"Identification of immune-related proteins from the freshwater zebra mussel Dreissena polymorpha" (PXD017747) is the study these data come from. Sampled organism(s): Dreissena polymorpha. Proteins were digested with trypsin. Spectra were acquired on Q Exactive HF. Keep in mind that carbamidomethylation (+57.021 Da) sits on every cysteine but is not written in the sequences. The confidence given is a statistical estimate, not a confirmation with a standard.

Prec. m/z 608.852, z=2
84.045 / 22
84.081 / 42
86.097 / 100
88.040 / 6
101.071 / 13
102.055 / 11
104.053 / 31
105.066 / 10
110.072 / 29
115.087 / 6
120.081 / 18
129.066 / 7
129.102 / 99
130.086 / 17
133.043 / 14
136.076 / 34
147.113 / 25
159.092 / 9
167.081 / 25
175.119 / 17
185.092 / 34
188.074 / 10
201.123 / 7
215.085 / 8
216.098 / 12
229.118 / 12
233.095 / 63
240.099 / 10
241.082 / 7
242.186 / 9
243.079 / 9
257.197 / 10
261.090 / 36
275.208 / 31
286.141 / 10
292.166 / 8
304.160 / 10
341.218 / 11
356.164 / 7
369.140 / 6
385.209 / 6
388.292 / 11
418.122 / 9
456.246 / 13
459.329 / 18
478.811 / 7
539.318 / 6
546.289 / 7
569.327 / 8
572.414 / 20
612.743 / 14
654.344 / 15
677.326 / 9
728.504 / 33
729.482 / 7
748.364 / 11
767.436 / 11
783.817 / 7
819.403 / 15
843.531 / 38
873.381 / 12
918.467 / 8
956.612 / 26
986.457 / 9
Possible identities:
1. EMLDGVLAIKK | 0.99
Modifications: none
Molecular formula: C54H97N13O16S
Matched intensity: 61%
Backbone bonds with an ion: 8 of 10
Source protein: Arginine kinase (DPMN_045310, A0A9D4I1A3)
Location: 746-756
Measured neutral mass: 1215.689 Da
Order not shown by the fragments: E1-M2, G5-V6
Matched peaks:
imm(L/I) 86.097
y1-H2O 129.102
a2 233.095
imm(K-NH3) 84.081
y8 843.531
b2 261.090
y7 728.504
y2 275.208
imm(M) 104.053
y9 956.612
y1 147.113
imm(E-H2O) 84.045
y5 572.414
y4 459.329
y1-NH3 130.086
internal LD 229.118
internal GVLA 341.218
a1 102.055
y3 388.292
y2-H2O 257.197
internal LDG 286.141
internal IK 242.186
b2-H2O 243.079
b3-H2O 356.164
internal LD-CO 201.123
y9^2+ 478.811
internal LDGV 385.209
imm(D) 88.040
Probably co-isolated: MEEQEEKVAAMLEER, charge 3, m/z 607.95; its peaks: y1 175.119, y2 304.160, y4 546.289, y5 677.326, y6 748.364, y7 819.403, y8 918.467